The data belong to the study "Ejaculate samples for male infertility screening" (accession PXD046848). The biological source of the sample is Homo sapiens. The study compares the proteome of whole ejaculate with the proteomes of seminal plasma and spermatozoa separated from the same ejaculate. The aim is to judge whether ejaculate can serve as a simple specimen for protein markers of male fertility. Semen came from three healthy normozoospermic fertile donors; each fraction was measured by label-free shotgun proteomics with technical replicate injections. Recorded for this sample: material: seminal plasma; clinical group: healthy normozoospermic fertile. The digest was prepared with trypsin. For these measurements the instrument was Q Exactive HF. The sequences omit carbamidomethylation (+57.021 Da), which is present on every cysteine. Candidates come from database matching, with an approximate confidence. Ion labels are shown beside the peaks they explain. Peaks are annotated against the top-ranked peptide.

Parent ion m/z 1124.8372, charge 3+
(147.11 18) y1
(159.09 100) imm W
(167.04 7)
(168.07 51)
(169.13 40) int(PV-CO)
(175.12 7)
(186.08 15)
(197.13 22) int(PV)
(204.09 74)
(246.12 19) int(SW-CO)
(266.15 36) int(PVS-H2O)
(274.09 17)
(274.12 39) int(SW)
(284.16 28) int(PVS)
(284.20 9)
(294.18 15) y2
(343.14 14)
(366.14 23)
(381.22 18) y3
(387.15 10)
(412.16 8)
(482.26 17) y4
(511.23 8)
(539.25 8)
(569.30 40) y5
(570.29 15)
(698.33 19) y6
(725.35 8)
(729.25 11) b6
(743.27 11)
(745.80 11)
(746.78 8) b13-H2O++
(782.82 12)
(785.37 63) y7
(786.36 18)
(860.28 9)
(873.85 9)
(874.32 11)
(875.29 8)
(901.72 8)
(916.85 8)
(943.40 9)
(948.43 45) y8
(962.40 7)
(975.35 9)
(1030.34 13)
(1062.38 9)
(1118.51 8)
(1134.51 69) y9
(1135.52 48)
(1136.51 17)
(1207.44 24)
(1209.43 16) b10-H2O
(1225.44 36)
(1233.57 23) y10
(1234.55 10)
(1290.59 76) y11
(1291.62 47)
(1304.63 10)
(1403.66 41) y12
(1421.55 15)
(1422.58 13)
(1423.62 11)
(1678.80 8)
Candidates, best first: {"CGENMHM[Oxidation]TSYPVSWSSVIGVWYSESTSFK": "50%", "CGENMHMTSYPVSW[Oxidation]SSVIGVWYSESTSFK": "30%", "CGENM[Oxidation]HMTSYPVSWSSVIGVWYSESTSFK": "5%"}
Same sequence; the site is what is uncertain.
Protein's organism: Homo sapiens
Measured neutral mass: 3371.490 Da